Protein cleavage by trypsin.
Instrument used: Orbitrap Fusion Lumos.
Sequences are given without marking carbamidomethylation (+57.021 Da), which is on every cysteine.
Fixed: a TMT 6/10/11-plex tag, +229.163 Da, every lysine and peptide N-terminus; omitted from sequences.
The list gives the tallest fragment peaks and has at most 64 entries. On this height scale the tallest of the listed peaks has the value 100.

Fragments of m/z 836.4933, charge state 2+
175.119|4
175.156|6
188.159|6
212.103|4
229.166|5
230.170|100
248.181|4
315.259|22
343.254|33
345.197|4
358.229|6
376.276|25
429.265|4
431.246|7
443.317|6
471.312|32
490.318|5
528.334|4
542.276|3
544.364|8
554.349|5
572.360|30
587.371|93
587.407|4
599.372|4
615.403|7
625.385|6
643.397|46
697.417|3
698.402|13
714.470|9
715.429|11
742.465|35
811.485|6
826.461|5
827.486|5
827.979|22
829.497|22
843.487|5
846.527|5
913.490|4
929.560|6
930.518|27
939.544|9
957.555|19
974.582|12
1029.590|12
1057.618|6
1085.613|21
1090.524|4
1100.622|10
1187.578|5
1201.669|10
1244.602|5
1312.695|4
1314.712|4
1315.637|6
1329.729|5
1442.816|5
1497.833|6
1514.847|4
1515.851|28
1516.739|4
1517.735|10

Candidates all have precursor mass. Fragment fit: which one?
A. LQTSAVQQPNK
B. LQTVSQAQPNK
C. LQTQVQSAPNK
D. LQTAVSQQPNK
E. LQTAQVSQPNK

D, i.e. LQTAVSQQPNK.

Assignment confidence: very high
Fragment matches: 212.10 int(PN), 230.17 whole tag, 315.26 a1, 343.25 b1, 376.28 y1, 443.32 a2, 471.31 b2, 490.32 y2, 544.36 a3, 554.35 b3-H2O, 572.36 b3, 587.37 y3, 615.40 a4, 625.39 b4-H2O, 643.40 b4, 697.42 y4-H2O, 698.40 y4-NH3, 714.47 a5, 715.43 y4, 742.47 b5, 811.49 b6-H2O, 826.46 y5-NH3, 827.49 p-H2O++, 827.98 p-NH3++, 829.50 b6, 843.49 y5, 913.49 y6-NH3, 929.56 a7, 930.52 y6, 939.54 b7-H2O, 957.56 b7, 1029.59 y7, 1057.62 a8, 1085.61 b8, 1100.62 y8, 1201.67 y9, 1312.70 y10-NH3, 1329.73 y10